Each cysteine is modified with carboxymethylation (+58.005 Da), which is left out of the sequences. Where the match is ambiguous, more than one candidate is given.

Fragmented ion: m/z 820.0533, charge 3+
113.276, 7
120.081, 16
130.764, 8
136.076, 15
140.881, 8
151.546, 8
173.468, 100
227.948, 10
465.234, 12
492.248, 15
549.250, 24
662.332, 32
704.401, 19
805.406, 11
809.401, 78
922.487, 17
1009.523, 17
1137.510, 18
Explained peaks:
| m/z | ion |
|---|---|
| 809.401 | y6+ |
| 662.332 | y5+ |
| 549.250 | y4+ |
| 704.401 | b7+ |
| 922.487 | y7+ |
| 1009.523 | y8+ |
| 120.081 | F immonium |
| 492.248 | b5+ |
| 136.076 | Y immonium |
Match: LSGAYLVDDSDPDTSLFINVCR (prob. 0.90)
Modified residues: only the fixed ones | Molecular formula: C106H164N26O39S | Monoisotopic mass: 2457.1370 Da | Explained intensity: 56% | Cleavages seen: 7 of 21 | Protein match: Cation-independent mannose-6-phosphate receptor (IGF2R, P11717) | Residues: 192-213 | Neutral mass: 2457.138 Da | Order not fixed by the main ion series: L1-Y5, L6-V7, D8-T14, N19-R22

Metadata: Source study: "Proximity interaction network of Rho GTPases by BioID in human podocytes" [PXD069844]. The sample material stems from Homo sapiens. Doxycycline-induced BirA-Rho GTPase, 50 uM biotin 16 h, RIPA lysis, streptavidin pulldown, gel stacking band, trypsin digestion, nanoLC 3 h gradient, Orbitrap Fusion HCD, Mascot search. Conditions of this sample: material: immortalized podocytes, streptavidin pulldown; treatment: BioID bait Cdc42; genotype: wild type. Proteins were digested with trypsin. Which instrument? Orbitrap Fusion.